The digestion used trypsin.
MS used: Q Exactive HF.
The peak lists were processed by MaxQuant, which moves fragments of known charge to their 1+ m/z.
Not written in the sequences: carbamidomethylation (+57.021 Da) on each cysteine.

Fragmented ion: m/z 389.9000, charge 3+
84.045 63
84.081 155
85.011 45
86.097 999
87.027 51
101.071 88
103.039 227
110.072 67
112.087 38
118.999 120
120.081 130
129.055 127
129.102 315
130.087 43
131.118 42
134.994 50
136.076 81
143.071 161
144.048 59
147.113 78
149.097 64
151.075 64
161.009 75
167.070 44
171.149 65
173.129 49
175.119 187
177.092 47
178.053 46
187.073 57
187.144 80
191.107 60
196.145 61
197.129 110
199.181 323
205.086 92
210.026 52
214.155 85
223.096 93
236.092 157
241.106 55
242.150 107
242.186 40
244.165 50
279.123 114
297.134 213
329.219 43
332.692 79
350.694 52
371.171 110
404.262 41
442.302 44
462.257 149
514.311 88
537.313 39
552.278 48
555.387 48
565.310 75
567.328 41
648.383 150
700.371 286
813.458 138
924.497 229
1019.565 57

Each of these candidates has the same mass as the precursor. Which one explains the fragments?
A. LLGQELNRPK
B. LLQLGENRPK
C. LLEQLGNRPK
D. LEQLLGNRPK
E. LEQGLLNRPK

B, peptide LLQLGENRPK.

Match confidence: 99%
Labelled peaks:
147.113	y1
244.165	y2
514.311	y4
700.371	y6
350.694	y6^2+
813.458	y7
129.102	y1-H2O
130.087	y1-NH3
924.497	y8-NH3
462.257	y8-H2O^2+
199.181	a2
84.045	imm E-H2O
84.081	imm K-NH3
86.097	imm L/I
101.071	imm Q
112.087	imm R-NH3